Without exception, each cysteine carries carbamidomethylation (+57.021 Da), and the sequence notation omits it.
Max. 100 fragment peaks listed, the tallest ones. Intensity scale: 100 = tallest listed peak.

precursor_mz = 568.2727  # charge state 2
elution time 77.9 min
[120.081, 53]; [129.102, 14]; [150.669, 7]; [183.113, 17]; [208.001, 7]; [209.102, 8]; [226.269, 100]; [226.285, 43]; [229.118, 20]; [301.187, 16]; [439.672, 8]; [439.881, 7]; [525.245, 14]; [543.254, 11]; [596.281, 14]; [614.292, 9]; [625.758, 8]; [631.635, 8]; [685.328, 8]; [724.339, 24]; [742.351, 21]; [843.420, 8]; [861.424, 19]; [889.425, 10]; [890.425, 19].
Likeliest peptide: EYLHAAGFEV
How sure: confident
Formula: C53H74N12O16; Monoisotopic mass: 1134.5346 Da; Explained intensity: 45%; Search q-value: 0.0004; From protein: Acyl-coenzyme A oxidase (CHLRE_05g232002v5, A0A2K3DRX6); Organism: Chlamydomonas reinhardtii; Precursor neutral mass: 1134.531 Da; Order taken from the database: E1-H4, E9-V10
Matched peaks:
120.081: Imm-F
209.102: int. HA
229.118: y2-18
525.245: b4-18
543.254: b4
596.281: b5-18
614.292: b5
685.328: b6
724.339: b7-18
742.351: b7
861.424: a8
889.425: b8

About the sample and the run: The study covers Synechocystis sp. PCC 6803 and Chlamydomonas reinhardtii. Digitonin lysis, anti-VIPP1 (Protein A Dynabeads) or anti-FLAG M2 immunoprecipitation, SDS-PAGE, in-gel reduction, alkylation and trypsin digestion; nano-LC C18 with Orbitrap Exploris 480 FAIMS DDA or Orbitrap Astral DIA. Conditions of this sample: extract: co-immunoprecipitation eluate, in-gel trypsin digest. Proteolysis: trypsin. Fragmentation used: HCD.